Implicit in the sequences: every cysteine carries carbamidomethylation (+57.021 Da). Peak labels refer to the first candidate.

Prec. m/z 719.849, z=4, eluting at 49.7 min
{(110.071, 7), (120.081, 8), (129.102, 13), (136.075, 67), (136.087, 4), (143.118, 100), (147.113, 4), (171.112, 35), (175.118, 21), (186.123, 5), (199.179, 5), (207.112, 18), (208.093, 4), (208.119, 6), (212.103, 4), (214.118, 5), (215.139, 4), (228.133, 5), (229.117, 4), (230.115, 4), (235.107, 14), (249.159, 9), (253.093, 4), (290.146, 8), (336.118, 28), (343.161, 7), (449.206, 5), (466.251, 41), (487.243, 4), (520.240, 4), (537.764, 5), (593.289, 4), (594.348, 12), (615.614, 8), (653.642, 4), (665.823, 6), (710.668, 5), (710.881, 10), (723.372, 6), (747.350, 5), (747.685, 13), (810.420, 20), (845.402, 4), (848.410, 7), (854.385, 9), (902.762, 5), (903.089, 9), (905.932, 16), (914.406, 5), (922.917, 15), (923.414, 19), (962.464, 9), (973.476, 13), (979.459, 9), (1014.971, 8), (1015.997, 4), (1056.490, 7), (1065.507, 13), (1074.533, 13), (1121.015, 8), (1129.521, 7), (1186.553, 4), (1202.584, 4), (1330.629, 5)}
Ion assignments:
  175.118 y1
  466.251 y4
  594.348 y5
  810.420 y7
  973.476 y8
  487.243 y8^2+
  1074.533 y9
  537.764 y9^2+
  1202.584 y10
  1330.629 y12
  665.823 y12^2+
  854.385 y15^2+
  922.917 y16^2+
  615.614 y16^3+
  979.459 y17^2+
  1014.971 y18^2+
  1065.507 y19^2+
  710.668 y19^3+
  1129.521 y20^2+
  845.402 y22^3+
  902.762 y24^3+
  171.112 b2
  228.133 b3
  343.161 b4
  848.410 b8
  593.289 y10-NH3^2+
  914.406 y16-NH3^2+
  1056.490 y19-H2O^2+
  1121.015 y20-NH3^2+
  143.118 a2
  253.093 int HD
  336.118 int GDY
  520.240 int DYIQ
  110.071 immonium H
  120.081 immonium F
  136.075 immonium Y
  903.089 y24^3+ iso1
  923.414 y16^2+ iso1
Best candidate: AVGDYIQTAIHDFDGAQTYSEKPGHR
Certainty: near certain, 99%
Modified residues: none
Monoisotopic mass: 2875.3525 Da
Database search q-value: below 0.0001
Observed mass: 2875.367 Da
Order not shown by the fragments: A1-V2, Y5-I6, D12-D14, G15-A16, S20-E21, P23-H25

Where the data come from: Digestion protease: trypsin. Setup: Q Exactive, HCD.